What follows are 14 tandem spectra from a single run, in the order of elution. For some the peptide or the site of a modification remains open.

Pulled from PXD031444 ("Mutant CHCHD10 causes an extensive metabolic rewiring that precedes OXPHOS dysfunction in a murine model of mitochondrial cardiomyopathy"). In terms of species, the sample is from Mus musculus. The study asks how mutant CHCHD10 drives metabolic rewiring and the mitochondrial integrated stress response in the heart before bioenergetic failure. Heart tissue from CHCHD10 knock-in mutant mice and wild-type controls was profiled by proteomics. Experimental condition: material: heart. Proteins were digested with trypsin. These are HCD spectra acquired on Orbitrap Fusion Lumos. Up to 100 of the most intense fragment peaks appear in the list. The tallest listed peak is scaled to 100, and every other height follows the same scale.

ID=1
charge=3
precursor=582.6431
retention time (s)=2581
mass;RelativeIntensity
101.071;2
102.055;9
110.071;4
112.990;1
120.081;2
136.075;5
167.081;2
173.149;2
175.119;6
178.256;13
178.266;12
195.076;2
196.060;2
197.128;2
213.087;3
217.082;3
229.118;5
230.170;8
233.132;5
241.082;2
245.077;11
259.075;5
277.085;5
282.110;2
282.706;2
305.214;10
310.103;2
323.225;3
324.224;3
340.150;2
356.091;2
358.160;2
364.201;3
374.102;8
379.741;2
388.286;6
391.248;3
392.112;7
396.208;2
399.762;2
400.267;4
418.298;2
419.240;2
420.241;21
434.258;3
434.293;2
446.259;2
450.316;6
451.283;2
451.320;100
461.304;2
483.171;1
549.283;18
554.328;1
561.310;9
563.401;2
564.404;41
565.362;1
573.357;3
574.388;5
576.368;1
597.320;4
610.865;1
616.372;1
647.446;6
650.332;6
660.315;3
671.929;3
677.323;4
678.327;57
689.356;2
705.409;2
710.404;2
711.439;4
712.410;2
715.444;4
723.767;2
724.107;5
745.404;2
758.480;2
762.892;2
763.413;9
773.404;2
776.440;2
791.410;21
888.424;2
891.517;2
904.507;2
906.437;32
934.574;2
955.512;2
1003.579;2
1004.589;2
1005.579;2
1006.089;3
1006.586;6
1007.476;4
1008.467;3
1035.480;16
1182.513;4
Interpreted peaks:
451.320 → y1
564.404 → y2
282.706 → y2++
711.439 → y3
955.512 → y5
420.241 → b1
549.283 → b2
678.327 → b3
791.410 → b4
906.437 → b5
1035.480 → b6
1182.513 → b7
434.293 → y1-NH3
647.446 → y3-CH4SO
1004.589 → y6-CH4SO
660.315 → b3-H2O
773.404 → b4-H2O
888.424 → b5-H2O
650.332 → a3
763.413 → a4
561.310 → p-CH4SO+++
217.082 → int(DE-CO)
229.118 → int(ID)
245.077 → int(DE)
259.075 → int(EM(ox)-H2O)
277.085 → int(EM(ox))
340.150 → int(EID-H2O)
358.160 → int(EID)
374.102 → int(DEM(ox)-H2O)
392.112 → int(DEM(ox))
102.055 → immonium E
305.214 → whole tag
Match: (tmtpro)-N(deam)EEIDEM(ox)IK(tmtpro), 0.99
From protein: Myosin regulatory light chain 2, ventricular/cardiac muscle isoform (Myl2, P51667)
Neutral mass: 1744.907 Da

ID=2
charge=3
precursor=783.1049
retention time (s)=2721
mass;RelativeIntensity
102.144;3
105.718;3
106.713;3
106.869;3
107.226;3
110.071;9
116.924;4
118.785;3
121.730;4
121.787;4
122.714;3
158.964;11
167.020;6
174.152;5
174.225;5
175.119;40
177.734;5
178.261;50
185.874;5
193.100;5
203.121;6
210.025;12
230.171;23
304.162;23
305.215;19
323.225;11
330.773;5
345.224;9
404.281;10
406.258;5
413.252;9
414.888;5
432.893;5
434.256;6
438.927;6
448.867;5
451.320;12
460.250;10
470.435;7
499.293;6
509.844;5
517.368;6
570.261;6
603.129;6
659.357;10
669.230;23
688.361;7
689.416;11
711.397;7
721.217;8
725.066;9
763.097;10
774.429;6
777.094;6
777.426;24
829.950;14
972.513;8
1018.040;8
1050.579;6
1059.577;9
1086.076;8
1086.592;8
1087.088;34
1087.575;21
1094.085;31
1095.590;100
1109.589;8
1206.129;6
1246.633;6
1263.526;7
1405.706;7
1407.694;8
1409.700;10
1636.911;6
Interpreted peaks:
175.119 → y1
304.162 → y2
570.261 → y4
1059.577 → y6
829.950 → y11++
972.513 → y14++
404.281 → b1
517.368 → b2
689.416 → b4
1087.088 → b14++
777.094 → p-H2O+++
777.426 → p-NH3+++
110.071 → immonium H
305.215 → whole tag
Match: (tmtpro)-VLGDVIEVHGK(tmtpro)HEER with a sodium ion in place of a proton (+21.982 Da); the site is not settled, 0.90
From protein: Alpha-crystallin B chain (Cryab, P23927)
Neutral mass: 2346.293 Da

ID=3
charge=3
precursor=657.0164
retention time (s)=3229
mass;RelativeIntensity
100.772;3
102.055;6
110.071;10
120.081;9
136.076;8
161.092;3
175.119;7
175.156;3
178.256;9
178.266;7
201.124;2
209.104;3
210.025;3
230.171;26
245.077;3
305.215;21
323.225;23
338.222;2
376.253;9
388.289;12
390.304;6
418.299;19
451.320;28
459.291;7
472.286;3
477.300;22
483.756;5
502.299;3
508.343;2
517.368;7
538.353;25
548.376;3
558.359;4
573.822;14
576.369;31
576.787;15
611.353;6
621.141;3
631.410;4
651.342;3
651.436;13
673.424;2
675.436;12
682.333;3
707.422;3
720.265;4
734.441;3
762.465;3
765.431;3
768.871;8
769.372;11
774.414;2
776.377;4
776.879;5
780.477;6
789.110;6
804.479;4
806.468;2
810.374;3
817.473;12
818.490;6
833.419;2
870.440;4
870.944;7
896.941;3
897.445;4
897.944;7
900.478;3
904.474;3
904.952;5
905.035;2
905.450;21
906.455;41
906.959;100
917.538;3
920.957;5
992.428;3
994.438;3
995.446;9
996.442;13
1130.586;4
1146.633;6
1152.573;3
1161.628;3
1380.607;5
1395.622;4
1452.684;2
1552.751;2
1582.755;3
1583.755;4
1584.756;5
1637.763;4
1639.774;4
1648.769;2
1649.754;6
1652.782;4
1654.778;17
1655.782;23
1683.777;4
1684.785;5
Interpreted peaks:
451.320 → y1
611.353 → y2
774.414 → y3
1152.573 → y7
576.787 → y7++
1452.684 → y10
776.377 → y11++
418.299 → b1
517.368 → b2
631.410 → b3
817.473 → b5
390.304 → a1
651.342 → p-NH3+++
136.076 → immonium Y
305.215 → whole tag
776.879 → y11++ iso1
Match: (tmtpro)-LVNADGEAVYC(cam)K(tmtpro), carrying a sodium ion in place of a proton (+21.982 Da) at an undetermined site, 0.40
Neutral mass: 1968.027 Da

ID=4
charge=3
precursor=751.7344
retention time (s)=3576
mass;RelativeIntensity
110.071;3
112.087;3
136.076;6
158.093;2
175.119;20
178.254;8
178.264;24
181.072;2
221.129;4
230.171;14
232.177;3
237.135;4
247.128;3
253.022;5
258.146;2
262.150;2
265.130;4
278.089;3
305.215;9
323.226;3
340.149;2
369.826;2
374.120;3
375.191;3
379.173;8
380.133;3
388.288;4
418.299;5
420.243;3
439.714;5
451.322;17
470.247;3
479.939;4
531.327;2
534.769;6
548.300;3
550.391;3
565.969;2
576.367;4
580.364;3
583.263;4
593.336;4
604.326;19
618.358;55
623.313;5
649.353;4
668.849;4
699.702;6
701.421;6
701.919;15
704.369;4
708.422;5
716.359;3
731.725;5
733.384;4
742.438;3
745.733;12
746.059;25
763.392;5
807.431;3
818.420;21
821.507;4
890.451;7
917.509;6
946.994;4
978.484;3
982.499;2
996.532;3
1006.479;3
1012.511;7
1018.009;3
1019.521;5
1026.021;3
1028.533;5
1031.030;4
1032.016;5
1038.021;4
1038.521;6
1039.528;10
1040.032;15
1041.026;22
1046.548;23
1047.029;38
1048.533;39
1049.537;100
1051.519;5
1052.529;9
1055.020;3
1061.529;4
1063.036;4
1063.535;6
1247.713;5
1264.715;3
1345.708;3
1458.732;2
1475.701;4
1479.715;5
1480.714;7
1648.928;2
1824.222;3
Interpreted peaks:
175.119 → y1
262.150 → y2
531.327 → y5
618.358 → y6
733.384 → y7
917.509 → y9
1046.548 → y10
604.326 → b5++
668.849 → b6++
704.369 → b7++
818.420 → b9++
890.451 → b11++
946.994 → b12++
996.532 → b13++
1040.032 → b14++
158.093 → y1-NH3
716.359 → y7-NH3
1028.533 → y10-H2O
1031.030 → b14-H2O++
745.733 → p-H2O+++
746.059 → p-NH3+++
258.146 → int(SGL)
112.087 → immonium R-NH3
305.215 → whole tag
Match: (tmtpro)-K(tmtpro)MMADEALDSGLVSR and a sodium ion in place of a proton (+21.982 Da), position not fixed by the fragments, 0.90
From protein: Delta(3,5)-Delta(2,4)-dienoyl-CoA isomerase, mitochondrial (Ech1, O35459)
Neutral mass: 2252.181 Da

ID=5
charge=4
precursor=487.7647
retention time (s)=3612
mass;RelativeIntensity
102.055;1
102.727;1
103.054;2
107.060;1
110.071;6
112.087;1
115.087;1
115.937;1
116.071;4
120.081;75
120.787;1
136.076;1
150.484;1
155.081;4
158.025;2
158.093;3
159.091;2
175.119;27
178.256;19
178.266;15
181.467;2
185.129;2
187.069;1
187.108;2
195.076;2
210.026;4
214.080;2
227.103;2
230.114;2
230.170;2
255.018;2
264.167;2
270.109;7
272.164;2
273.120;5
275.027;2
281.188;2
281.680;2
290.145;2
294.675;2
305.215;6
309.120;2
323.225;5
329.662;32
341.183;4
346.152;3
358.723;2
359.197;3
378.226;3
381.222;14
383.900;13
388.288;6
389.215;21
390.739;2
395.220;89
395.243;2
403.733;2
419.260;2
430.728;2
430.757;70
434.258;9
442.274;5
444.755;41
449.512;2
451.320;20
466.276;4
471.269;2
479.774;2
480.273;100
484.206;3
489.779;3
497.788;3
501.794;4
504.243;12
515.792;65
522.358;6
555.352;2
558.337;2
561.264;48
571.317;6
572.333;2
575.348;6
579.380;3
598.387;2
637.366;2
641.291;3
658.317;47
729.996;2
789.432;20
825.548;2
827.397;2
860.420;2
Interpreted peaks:
175.119 → y1
290.145 → y2
389.215 → y3
504.243 → y4
561.264 → y5
658.317 → y6
329.662 → y6++
442.274 → b1
555.352 → b2
789.432 → b4
395.220 → b4++
444.755 → b5++
480.273 → b6++
515.792 → b7++
572.333 → b8++
158.093 → y1-NH3
273.120 → y2-NH3
641.291 → y6-NH3
471.269 → b6-H2O++
155.081 → int(PG)
185.129 → int(AL)
270.109 → int(PGD)
484.206 → int(PGDVD)
110.071 → immonium H
112.087 → immonium R-NH3
120.081 → immonium F
305.215 → whole tag
Match: (tmtpro)-HLD(-h2o)HVAALFPGDVDR, 0.85
From protein: Glycogen phosphorylase, brain form (Pygb, Q8CI94)
Neutral mass: 1947.030 Da

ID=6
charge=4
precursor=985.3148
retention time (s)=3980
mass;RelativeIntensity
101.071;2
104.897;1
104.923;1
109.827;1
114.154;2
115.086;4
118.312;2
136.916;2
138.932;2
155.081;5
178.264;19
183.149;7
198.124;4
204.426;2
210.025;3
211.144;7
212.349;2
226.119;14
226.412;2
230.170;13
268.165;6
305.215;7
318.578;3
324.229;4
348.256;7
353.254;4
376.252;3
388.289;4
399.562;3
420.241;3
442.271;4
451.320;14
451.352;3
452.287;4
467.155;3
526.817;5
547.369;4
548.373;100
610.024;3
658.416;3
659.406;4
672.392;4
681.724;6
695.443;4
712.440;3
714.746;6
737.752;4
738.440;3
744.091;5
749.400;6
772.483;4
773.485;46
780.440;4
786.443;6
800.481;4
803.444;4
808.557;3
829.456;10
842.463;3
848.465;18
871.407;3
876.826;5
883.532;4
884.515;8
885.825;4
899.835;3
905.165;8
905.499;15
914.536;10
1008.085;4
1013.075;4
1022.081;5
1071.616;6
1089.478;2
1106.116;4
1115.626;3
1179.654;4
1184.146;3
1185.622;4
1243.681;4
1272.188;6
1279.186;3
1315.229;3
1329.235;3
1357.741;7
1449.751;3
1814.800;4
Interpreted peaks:
451.320 → y1
548.373 → y2
773.485 → y4
376.252 → b1
808.557 → b2
526.817 → b4++
800.481 → b6++
914.536 → b8++
610.024 → b8+++
1022.081 → b10++
681.724 → b10+++
1071.616 → b11++
714.746 → b11+++
786.443 → b13+++
1243.681 → b14++
829.456 → b14+++
1272.188 → b15++
848.465 → b15+++
905.165 → b17+++
658.416 → y3-H2O
659.406 → y3-NH3
884.515 → y5-NH3
1013.075 → b10-H2O++
1106.116 → b12-H2O++
348.256 → a1
155.081 → int(GP)
183.149 → int(PL-CO)
198.124 → int(QP-CO)
211.144 → int(PL)
226.119 → int(QP)
268.165 → int(LGP)
324.229 → int(PLL)
452.287 → int(PLLQ)
101.071 → immonium Q
305.215 → whole tag
905.499 → b17+++ iso1
Match: (tmtpro)-AK(tmtpro)EDK(tmtpro)DLDSQVSQEGLGPLLQPQPK(tmtpro) with an M+1 precursor, 0.50 / (tmtpro)-AK(tmtpro)EDK(tmtpro)DLDSQVSQ(deam)EGLGPLLQPQPK(tmtpro), 0.30
Deamidation and a 13C precursor both add about 1 Da.
Neutral mass: 3937.230 Da (M+1 peak)

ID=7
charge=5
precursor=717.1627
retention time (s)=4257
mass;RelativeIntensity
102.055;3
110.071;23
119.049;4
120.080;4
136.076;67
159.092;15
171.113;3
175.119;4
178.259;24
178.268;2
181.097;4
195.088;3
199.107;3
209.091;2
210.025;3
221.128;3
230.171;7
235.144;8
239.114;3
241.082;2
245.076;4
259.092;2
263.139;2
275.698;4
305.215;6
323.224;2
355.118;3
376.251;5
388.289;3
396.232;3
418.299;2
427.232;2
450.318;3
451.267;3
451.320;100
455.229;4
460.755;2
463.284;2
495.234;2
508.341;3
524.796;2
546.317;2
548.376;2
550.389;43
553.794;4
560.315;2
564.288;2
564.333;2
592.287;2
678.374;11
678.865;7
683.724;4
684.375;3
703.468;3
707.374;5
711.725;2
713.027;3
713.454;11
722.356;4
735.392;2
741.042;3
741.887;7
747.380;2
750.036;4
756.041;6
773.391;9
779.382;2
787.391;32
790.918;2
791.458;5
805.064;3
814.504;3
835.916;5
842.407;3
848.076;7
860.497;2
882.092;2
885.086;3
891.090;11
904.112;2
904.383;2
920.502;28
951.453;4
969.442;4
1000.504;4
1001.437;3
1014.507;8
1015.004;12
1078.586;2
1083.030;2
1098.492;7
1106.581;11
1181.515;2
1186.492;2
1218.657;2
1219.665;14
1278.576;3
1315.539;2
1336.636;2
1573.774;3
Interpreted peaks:
451.320 → y1
550.389 → y2
275.698 → y2++
713.454 → y3
814.504 → y4
376.251 → b1
463.284 → b2
564.333 → b3
678.374 → b4
791.458 → b5
920.502 → b6
1106.581 → b7
1219.665 → b8
678.865 → b9++
707.374 → b10++
1573.774 → b11
787.391 → b11++
835.916 → b12++
1014.507 → b15++
1083.030 → b16++
722.356 → b16+++
756.041 → b17+++
805.064 → b18+++
848.076 → b19+++
891.090 → b20+++
546.317 → b3-H2O
1078.586 → a7
171.113 → int(PT-CO)
181.097 → int(PT-H2O)
195.088 → int(HG)
199.107 → int(PT)
235.144 → int(YV-CO)
239.114 → int(HT)
241.082 → int(EE-H2O)
259.092 → int(EE)
263.139 → int(YV)
355.118 → int(HGC(cam))
455.229 → int(PPPY)
495.234 → int(PPYH)
592.287 → int(PPPYH)
102.055 → immonium E
110.071 → immonium H
120.080 → immonium F
136.076 → immonium Y
159.092 → immonium W
305.215 → whole tag
1015.004 → b15++ iso1
Match: (tmtpro)-ASTNLEWLHGC(cam)PPPYHTFEEPTYVK(tmtpro), 0.90
Neutral mass: 3580.777 Da

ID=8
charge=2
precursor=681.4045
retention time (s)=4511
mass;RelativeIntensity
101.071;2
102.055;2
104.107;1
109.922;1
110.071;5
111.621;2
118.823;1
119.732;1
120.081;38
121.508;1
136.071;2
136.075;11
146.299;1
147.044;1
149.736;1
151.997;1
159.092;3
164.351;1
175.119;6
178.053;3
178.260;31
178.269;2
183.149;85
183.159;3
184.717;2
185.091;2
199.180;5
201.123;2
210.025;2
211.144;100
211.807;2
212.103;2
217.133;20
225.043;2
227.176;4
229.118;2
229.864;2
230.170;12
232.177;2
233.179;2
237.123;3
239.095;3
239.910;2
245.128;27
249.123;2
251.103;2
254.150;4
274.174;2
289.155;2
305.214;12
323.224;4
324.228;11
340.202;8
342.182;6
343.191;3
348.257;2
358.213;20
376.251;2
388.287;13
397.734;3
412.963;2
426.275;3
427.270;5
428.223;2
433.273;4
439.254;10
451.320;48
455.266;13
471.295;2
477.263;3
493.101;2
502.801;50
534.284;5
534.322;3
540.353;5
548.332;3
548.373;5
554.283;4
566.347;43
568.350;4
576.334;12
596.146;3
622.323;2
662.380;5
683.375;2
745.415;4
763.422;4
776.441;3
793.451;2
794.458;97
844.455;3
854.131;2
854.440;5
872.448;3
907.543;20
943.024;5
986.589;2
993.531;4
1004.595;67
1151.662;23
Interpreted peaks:
451.320 → y1
566.347 → y2
794.458 → y4
397.734 → y4++
907.543 → y5
1004.595 → y6
502.801 → y6++
1151.662 → y7
576.334 → y7++
211.144 → b2
358.213 → b3
455.266 → b4
568.350 → b5
548.332 → y2-H2O
776.441 → y4-H2O
986.589 → y6-H2O
340.202 → b3-H2O
183.149 → a2
427.270 → a4
540.353 → a5
199.180 → int(II-CO)
201.123 → int(ID-CO)
217.133 → int(PF-CO)
227.176 → int(II)
229.118 → int(ID)
245.128 → int(PF)
324.228 → int(PII)
342.182 → int(PFP)
439.254 → int(PIID)
471.295 → int(FPII)
554.283 → int(PIIDD)
683.375 → int(PFPIID)
120.081 → immonium F
305.214 → whole tag
Match: LPFPIIDDK(tmtpro), 0.99
Neutral mass: 1360.794 Da

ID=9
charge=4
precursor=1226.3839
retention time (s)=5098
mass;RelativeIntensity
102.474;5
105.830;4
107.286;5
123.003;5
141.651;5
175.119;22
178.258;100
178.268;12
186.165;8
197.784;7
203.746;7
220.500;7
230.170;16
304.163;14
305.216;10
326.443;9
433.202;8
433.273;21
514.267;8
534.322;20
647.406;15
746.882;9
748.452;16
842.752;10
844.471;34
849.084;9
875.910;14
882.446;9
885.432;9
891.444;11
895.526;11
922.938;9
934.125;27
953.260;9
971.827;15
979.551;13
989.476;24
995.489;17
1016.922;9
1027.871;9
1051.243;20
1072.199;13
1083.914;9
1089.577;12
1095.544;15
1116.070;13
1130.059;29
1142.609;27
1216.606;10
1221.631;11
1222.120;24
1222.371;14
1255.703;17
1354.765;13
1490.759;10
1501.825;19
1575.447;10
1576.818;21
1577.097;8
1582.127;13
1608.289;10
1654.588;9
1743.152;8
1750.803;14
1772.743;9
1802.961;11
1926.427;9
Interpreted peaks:
175.119 → y1
304.163 → y2
433.202 → y3
979.551 → y5
1142.609 → y6
1255.703 → y7
1354.765 → y8
1501.825 → y9
844.471 → y11++
1802.961 → y12
1051.243 → y25+++
1089.577 → y26+++
433.273 → b1
534.322 → b2
647.406 → b3
748.452 → b4
895.526 → b5
1750.803 → b12
875.910 → b12++
989.476 → b14++
1130.059 → b17++
1222.120 → b19++
891.444 → b21+++
934.125 → b22+++
971.827 → b23+++
1072.199 → b26+++
1221.631 → p-H2O++++
305.216 → whole tag
Match: (tmtpro)-QTITFQEC(cam)AHDDARPALPSTQQLSVDSVFVLYNK(tmtpro)EER with an M+1 precursor, 0.80 / (tmtpro)-QTITFQEC(cam)AHDDARPALPSTQQ(deam)LSVDSVFVLYNK(tmtpro)EER, 0.05 / (tmtpro)-QTITFQEC(cam)AHDDARPALPSTQ(deam)QLSVDSVFVLYNK(tmtpro)EER, 0.05
From protein: Nidogen-1 (Nid1, P10493)
Neutral mass: 4901.506 Da (M+1 peak)

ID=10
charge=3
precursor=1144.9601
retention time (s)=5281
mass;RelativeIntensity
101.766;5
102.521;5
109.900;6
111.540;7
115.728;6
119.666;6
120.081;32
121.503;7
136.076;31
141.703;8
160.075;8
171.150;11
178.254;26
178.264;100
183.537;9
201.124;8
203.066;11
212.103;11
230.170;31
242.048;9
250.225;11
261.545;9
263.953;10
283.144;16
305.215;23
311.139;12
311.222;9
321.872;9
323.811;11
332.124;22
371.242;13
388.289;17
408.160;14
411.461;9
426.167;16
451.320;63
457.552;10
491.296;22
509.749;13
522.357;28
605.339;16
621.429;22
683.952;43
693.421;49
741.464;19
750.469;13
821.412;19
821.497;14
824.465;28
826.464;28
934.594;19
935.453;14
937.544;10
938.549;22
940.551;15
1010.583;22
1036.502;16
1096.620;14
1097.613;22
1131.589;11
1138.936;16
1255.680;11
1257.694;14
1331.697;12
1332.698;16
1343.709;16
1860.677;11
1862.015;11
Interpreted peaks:
451.320 → y1
621.429 → y3
311.222 → y3++
750.469 → y4
821.497 → y5
934.594 → y6
683.952 → y7++
491.296 → b1
605.339 → b2
821.412 → b4
935.453 → b5
1036.502 → b6
1131.589 → b7-H2O
1332.698 → b18-H2O++
305.215 → whole tag
Match: (tmtpro)-WNTDNTLGTEISWENK(tmtpro)LAEGLK(tmtpro) with an M+1 precursor, 0.75 / (tmtpro)-WNTDNTLGTEISWEN(deam)K(tmtpro)LAEGLK(tmtpro), 0.25
Deamidation and a 13C precursor both add about 1 Da.
From protein: Non-selective voltage-gated ion channel VDAC3 (Vdac3, Q60931)
Neutral mass: 3431.858 Da (M+1 peak)

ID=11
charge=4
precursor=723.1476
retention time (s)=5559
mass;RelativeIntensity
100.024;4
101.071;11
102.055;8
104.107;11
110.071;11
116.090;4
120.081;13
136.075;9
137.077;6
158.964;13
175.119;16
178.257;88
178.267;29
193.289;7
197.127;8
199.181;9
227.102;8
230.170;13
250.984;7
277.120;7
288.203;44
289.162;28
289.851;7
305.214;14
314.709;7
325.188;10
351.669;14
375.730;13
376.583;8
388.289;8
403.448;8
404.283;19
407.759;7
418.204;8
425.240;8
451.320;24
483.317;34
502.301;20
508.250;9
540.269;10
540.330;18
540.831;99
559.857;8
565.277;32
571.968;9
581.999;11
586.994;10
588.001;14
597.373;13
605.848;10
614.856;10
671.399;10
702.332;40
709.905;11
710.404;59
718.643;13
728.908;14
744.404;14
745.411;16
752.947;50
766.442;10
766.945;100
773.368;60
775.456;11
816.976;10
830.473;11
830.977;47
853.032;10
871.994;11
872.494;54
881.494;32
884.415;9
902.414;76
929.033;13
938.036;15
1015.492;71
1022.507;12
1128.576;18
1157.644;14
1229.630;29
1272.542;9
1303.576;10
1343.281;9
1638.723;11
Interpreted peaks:
175.119 → y1
289.162 → y2
418.204 → y3
565.277 → y4
702.332 → y5
351.669 → y5++
773.368 → y6
902.414 → y7
1015.492 → y8
508.250 → y8++
1128.576 → y9
1229.630 → y10
404.283 → b1
483.317 → b3++
540.831 → b4++
597.373 → b5++
710.404 → b7++
766.945 → b8++
830.977 → b9++
881.494 → b10++
938.036 → b11++
872.494 → b10-H2O++
929.033 → b11-H2O++
718.643 → p-H2O++++
277.120 → int(FE)
101.071 → immonium Q
102.055 → immonium E
110.071 → immonium H
120.081 → immonium F
305.214 → whole tag
Match: (tmtpro)-VEK(tmtpro)DLN(-nh3)ELQTLIEAHFENR, 0.70
Neutral mass: 2888.561 Da

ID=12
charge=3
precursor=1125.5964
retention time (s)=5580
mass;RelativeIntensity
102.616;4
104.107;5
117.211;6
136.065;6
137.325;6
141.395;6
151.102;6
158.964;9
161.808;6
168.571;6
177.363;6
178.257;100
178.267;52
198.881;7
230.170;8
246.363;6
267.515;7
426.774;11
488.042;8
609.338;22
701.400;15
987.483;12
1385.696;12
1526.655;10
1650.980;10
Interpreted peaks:
987.483 → y7
1385.696 → y11
426.774 → b2++
609.338 → b5++
701.400 → b7++
Match: (tmtpro)-K(tmtpro)DYSDLAPFITEGLEVHFVEHYR with an M+1 precursor, 0.60
Neutral mass: 3373.767 Da (M+1 peak)

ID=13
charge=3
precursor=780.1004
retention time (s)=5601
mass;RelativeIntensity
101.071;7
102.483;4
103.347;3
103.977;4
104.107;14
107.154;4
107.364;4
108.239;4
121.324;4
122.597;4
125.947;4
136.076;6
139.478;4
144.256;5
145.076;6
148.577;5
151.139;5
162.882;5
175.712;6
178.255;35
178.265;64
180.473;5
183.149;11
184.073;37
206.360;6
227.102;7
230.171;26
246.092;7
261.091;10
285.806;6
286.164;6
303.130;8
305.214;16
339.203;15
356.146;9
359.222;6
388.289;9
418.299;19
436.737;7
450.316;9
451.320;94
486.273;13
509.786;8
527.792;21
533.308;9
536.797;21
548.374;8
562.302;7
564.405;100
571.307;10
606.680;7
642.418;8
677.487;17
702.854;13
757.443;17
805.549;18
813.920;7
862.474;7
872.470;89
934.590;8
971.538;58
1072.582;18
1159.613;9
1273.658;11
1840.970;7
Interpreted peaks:
451.320 → y1
564.405 → y2
677.487 → y3
805.549 → y4
934.590 → y5
418.299 → b1
642.418 → b3
757.443 → b4
872.470 → b5
971.538 → b6
1072.582 → b7
1159.613 → b8
1273.658 → b9
246.092 → int(NM)
261.091 → int(ME)
303.130 → int(TSN)
101.071 → immonium Q
305.214 → whole tag
Match: (tmtpro)-LE(-h2o)LDDVTSNMEQIIK(tmtpro), 0.80 / (tmtpro)-LELD(-h2o)DVTSNMEQIIK(tmtpro), 0.05
The doubt is over which residue is modified.
Neutral mass: 2337.279 Da

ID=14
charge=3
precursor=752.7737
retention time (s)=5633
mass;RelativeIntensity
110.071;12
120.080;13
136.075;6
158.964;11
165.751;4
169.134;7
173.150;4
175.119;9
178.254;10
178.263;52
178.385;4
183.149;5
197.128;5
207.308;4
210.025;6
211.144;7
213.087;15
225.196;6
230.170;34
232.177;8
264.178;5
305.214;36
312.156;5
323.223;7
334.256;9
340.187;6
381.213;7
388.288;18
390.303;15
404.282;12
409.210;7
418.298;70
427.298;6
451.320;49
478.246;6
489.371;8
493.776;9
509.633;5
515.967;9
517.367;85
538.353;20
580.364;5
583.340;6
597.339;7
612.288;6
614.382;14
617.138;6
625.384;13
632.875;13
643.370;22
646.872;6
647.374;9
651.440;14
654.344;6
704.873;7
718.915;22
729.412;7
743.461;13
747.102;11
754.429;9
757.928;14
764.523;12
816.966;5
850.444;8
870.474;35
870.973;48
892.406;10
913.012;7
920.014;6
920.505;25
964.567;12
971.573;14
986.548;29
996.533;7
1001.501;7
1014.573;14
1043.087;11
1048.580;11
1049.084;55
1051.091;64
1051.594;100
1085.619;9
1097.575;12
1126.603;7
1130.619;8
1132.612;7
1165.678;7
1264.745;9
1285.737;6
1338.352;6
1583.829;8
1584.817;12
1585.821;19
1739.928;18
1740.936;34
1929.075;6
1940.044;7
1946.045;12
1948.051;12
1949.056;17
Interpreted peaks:
451.320 → y1
538.353 → y2
625.384 → y3
986.548 → y6
493.776 → y6++
1085.619 → y7
1285.737 → y9
643.370 → y9++
1739.928 → y13
870.474 → y13++
920.014 → y14++
418.298 → b1
517.367 → b2
743.461 → b4
971.573 → b6
390.303 → a1
489.371 → a2
747.102 → p-NH3+++
340.187 → int(PEL)
305.214 → whole tag
870.973 → y13++ iso1
1740.936 → y13 iso1
Match: (tmtpro)-LVPELDTVVPLESSK(tmtpro) with a sodium ion in place of a proton (+21.982 Da); the site is not settled, 0.90
From protein: Propionyl-CoA carboxylase beta chain, mitochondrial (Pccb, Q99MN9)
Neutral mass: 2255.299 Da